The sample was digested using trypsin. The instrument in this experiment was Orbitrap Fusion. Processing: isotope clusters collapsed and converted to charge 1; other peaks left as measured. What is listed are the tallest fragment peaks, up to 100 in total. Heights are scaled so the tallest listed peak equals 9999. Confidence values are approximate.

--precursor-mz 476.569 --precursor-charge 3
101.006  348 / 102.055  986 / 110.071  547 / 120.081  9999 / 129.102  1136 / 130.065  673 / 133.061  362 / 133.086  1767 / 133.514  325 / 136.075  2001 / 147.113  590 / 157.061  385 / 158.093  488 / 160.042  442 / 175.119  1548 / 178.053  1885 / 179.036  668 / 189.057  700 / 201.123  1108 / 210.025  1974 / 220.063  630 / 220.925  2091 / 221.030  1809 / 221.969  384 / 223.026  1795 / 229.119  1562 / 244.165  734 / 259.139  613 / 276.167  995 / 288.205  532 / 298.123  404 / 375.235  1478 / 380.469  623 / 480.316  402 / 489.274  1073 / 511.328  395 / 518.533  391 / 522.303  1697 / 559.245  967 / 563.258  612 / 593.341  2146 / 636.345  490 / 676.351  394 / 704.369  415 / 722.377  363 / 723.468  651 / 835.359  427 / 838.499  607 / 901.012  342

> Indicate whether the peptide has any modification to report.
No, nothing to report.

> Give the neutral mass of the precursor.
1426.685 Da, where the mass equals 3 times (m/z − 1.00728).

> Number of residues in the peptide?
Peptide length = 12 residues.

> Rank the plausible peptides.
ERGESFEAFSLR (confident, 99%)

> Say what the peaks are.
| m/z | ion |
|---|---|
| 102.055 | a1 |
| 120.081 | immonium F |
| 158.093 | y1-NH3 |
| 175.119 | y1 |
| 201.123 | int. SL |
| 288.205 | y2 |
| 375.235 | y3 |
| 522.303 | y4 |
| 559.245 | b5 |
| 563.258 | y10-NH3²⁺ |
| 593.341 | y5 |
| 704.369 | y6-H2O |
| 722.377 | y6 |
| 835.359 | b7 |

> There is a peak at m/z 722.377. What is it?
m/z 722.377 is y6: the last 6 residues (EAFSLR), charge 1+.

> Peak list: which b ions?
b5 and b7.

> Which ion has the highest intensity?
The m/z 120.081 peak is immonium F, meaning the immonium ion of phenylalanine.

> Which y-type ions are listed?
y1, y2, y3, y4, y5 and y6.